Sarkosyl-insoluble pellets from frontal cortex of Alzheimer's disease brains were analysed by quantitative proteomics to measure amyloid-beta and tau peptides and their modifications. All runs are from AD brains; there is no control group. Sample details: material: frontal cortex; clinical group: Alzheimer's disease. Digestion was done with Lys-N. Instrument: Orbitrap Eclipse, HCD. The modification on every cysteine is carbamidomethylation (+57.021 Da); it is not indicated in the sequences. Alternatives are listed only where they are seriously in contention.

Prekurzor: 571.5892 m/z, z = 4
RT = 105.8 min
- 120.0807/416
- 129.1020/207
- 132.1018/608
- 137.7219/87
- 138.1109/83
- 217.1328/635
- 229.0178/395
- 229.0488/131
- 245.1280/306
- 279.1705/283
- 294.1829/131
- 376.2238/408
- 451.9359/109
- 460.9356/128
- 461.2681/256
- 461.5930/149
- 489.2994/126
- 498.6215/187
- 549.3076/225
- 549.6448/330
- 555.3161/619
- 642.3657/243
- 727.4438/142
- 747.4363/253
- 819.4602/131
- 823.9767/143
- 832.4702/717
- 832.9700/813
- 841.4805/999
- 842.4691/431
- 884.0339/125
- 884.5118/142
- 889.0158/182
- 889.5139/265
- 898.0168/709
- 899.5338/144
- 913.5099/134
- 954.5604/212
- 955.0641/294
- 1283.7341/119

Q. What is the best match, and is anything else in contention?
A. KRDTLLGEKELPLTSLLPFL (confidence 0.99)

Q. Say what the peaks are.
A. {"132.1018": "y1", "279.1705": "y2", "376.2238": "y3", "489.2994": "y4", "727.4438": "b6", "913.5099": "b8", "1283.7341": "b11", "642.3657": "b11++", "460.9356": "b12+++", "747.4363": "b13++", "498.6215": "b13+++", "841.4805": "b15++", "898.0168": "b16++", "954.5604": "b17++", "832.4702": "b15-H2O++", "832.9700": "b15-NH3++", "889.0158": "b16-H2O++", "889.5139": "b16-NH3++", "217.1328": "internal PF-CO", "245.1280": "internal PF", "120.0807": "immonium F", "955.0641": "b17++ iso1"}

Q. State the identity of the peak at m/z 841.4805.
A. The identity of the m/z 841.4805 peak is b15++: the first 15 residues (KRDTLLGEKELPLTS), charge 2+.

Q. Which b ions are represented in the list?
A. b6, b8, b11, b12, b13, b15, b16 and b17.

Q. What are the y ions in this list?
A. y1, y2, y3 and y4.

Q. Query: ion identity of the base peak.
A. At m/z 841.4805: b15++, corresponding to the first 15 residues (KRDTLLGEKELPLTS), charge 2+.